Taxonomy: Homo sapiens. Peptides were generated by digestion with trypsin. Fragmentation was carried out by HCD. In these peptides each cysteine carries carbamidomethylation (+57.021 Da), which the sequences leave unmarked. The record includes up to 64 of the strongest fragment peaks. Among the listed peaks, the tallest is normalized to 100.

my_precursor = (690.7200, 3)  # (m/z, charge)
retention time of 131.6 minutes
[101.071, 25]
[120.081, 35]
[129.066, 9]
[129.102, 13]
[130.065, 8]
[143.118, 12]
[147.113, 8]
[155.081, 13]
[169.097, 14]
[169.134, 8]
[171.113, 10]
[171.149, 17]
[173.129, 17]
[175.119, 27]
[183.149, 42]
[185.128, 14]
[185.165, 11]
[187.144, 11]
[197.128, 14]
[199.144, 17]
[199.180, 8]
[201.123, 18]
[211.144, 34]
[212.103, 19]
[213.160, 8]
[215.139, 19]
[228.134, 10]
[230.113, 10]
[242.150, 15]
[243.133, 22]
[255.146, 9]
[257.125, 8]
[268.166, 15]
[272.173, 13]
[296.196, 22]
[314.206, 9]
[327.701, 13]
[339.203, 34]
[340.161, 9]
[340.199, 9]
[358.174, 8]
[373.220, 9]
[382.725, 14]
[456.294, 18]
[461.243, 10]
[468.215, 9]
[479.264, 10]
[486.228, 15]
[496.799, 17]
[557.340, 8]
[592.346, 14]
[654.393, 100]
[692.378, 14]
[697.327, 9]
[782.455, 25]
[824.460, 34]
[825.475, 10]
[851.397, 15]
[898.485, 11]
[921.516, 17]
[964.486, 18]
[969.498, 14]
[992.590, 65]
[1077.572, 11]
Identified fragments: y1 175.119; y2 272.173; y3 373.220; y5 557.340; y6 654.393; y6(2+) 327.701; y7 782.455; y9 992.590; y9(2+) 496.799; b2 129.066; b3 257.125; b4 358.174; b5 486.228; b7 697.327; b9 851.397; b10 964.486; b11 1077.572; y2-NH3 255.146; y7-H2O(2+) 382.725; b4-H2O 340.161; a2 101.071; PGI internal 268.166; PIQ internal 339.203; PNPGI internal 479.264; PNPGIL internal 592.346
What it could be: {"AGQTQPNPGILPIQPALTPR with an M+1 precursor": "90%"}
Modifications: none | Molecular formula: C92H153N27O27 | Monoisotopic mass: 2068.1429 Da | Matched intensity: 45% | Cleavages seen: 14 of 19 | Source protein: AP2-associated protein kinase 1 (AAK1, Q2M2I8) | Species: Homo sapiens | Measured neutral mass: 2069.138 Da (M+1 peak) | Order not fixed by the main ion series: A1-G2, P6-N7, P8-G9, P12-I13, A16-L17